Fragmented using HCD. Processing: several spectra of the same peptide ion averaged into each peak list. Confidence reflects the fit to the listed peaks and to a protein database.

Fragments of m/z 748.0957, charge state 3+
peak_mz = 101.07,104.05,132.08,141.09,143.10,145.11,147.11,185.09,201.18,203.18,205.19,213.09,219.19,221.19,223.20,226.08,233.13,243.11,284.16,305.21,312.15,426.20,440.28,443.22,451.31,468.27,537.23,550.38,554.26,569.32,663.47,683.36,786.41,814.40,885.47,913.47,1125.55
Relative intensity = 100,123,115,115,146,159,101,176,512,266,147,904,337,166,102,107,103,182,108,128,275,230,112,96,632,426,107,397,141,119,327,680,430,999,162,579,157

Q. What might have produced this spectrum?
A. (+304.21)-YTGGMVPDVNQIIVK(+304.21)
Match probability: 99%

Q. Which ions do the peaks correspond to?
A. 814.40 -> b5; 213.09 -> int(PD); 683.36 -> b4; 451.31 -> y1; 913.47 -> b6; 786.41 -> a5; 468.27 -> b1; 550.38 -> y2; 663.47 -> y3; 312.15 -> int(VPD); 426.20 -> int(PDVN); 243.11 -> int(NQ); 185.09 -> int(PD-28); 885.47 -> a6; 1125.55 -> b8; 554.26 -> int(PDVNQ); 305.21 -> intact tag; 104.05 -> imm M; 569.32 -> b2; 440.28 -> a1; 101.07 -> imm Q

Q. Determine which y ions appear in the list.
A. y1, y2 and y3.

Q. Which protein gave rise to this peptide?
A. Sedoheptulose-1,7-bisphosphatase, chloroplastic (At3g55800, P46283), residues 291 to 305.

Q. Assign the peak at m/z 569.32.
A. m/z 569.32: b2, the first 2 residues (YT), charge 1+.

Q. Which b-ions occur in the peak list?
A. b1, b2, b4, b5, b6 and b8.